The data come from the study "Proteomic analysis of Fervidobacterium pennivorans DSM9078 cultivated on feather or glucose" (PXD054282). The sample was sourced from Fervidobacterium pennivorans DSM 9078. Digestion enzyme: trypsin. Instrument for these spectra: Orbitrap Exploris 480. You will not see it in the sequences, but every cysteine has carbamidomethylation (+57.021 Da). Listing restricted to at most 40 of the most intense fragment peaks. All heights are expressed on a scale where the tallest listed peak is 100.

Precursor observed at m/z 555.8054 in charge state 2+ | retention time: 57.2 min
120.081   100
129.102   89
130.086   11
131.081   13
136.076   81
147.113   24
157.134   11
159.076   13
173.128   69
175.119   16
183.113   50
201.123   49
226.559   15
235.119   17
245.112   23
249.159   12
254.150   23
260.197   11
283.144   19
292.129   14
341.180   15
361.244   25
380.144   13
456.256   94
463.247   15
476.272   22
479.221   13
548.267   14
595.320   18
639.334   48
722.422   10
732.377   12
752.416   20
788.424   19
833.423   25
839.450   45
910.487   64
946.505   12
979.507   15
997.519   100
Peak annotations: 147.113 -> y1 +K, 260.197 -> y2 +L, 361.244 -> y3 +T, 476.272 -> y4 +D, 639.334 -> y5 +Y, 752.416 -> y6 +I, 839.450 -> y7 +S, 910.487 -> y8 +A, 997.519 -> y9 +S, 201.123 -> b2 +IS, 129.102 -> y1-18, 130.086 -> y1-17, 979.507 -> y9-18, 183.113 -> b2-18, 254.150 -> b3-18, 341.180 -> b4-18, 173.128 -> a2, 131.081 -> int SA-28, 159.076 -> int SA, 380.144 -> int YDT, 136.076 -> imm Y
Interpretation: ISASIYDTLK
Probability correct: 0.99
Formula: C50H83N11O17; Calculated mass: 1109.5968 Da; Precursor error: -0.5 ppm; Intensity explained: 64%; Bonds covered: 9 of 9; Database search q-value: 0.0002; From protein: Xaa-Pro aminopeptidase (Ferpe_0658, H9UB94); Position in protein: 108-117; Organism: Fervidobacterium pennivorans; Neutral mass: 1109.596 Da; Residues whose order the peaks leave open: none
Likely interfering peptide: AKDMLYITHSVFSR [z=3] - 175.119 -> y1, 595.320 -> y5, 732.377 -> y6, 833.423 -> y7, 946.505 -> y8